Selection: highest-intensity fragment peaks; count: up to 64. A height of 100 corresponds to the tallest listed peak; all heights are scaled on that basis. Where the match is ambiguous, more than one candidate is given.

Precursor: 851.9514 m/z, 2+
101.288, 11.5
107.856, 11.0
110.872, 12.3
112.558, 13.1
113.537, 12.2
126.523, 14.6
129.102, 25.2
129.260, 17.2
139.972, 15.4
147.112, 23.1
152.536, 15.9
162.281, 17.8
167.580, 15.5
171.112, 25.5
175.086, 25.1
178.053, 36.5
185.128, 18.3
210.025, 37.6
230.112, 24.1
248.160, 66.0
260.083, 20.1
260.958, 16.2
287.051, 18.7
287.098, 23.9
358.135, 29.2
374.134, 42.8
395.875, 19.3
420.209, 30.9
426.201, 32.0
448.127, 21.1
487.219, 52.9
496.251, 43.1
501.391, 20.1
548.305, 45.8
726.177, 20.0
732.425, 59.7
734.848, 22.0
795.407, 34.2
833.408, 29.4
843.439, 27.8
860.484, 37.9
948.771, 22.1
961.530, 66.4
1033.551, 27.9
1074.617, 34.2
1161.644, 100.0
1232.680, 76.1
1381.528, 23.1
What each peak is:
- y1 +K, 147.112
- y2 +T, 248.160
- y4 +GD, 420.209
- y5 +K, 548.305
- y7 +AL, 732.425
- y8 +Q, 860.484
- y9 +T, 961.530
- y10 +L, 1074.617
- y11 +S, 1161.644
- y12 +A, 1232.680
- y16(2+), 795.407
- b2 +IG, 171.112
- y1-H2O, 129.102
- parent-NH3(2+), 843.439
- AL internal, 185.128
- TQ internal, 230.112
- GND internal, 287.098
- GNDA internal, 358.135
Top candidate: IGNDAASLTQALKGDTK
Confidence: very strong
Chemical formula: C71H123N21O27
Mass error: -0.9 ppm
Cleavages seen: 12 of 16
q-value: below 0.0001
Precursor neutral mass: 1701.888 Da
Stretches of unproven order: N3-A5, A11-L12, G14-D15

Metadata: The sample under study is from Prevotella intermedia ATCC 25611 = DSM 20706. Sample conditions: strain: ATCC 25611. Digested with trypsin. The instrument was Orbitrap Fusion Lumos.